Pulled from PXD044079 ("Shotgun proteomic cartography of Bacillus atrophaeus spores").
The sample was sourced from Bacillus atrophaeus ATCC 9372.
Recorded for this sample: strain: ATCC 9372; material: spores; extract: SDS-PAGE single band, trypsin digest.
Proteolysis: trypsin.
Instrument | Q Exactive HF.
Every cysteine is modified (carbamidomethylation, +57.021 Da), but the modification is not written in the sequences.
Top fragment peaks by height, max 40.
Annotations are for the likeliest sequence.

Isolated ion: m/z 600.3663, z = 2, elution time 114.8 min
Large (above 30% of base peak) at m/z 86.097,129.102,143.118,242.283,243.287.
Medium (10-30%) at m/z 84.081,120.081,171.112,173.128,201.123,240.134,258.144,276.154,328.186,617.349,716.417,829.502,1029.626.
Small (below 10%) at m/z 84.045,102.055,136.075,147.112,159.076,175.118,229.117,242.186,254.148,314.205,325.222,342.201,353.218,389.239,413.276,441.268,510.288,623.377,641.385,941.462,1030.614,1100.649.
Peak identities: y2 +KE = 276.154, y3 +L = 389.239, y5 +DL = 617.349, y6 +V = 716.417, y7 +L = 829.502, y9 +SL = 1029.626, y10 +A = 1100.649, b2 +VA = 171.112, b3 +S = 258.144, b3-H2O = 240.134, b4-H2O = 353.218, a2 = 143.118, internal SLL = 314.205, internal LVD = 328.186, internal DLL = 342.201, internal SLLV = 413.276, internal LLVD = 441.268, immonium E-H2O = 84.045, immonium K-NH3 = 84.081, immonium L/I = 86.097, immonium E = 102.055
Match: VASLLVDLLKE [0.99]
Modified residues: none
Chemical formula: C55H98N12O17
Theoretical neutral mass: 1198.7173 Da
Bond coverage: 8 of 10
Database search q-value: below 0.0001
From protein: Gluconeogenesis factor (BATR1942_15285, A0ABM5M1P4)
Position in protein: 307-317
Species: Bacillus atrophaeus
Measured neutral mass: 1198.718 Da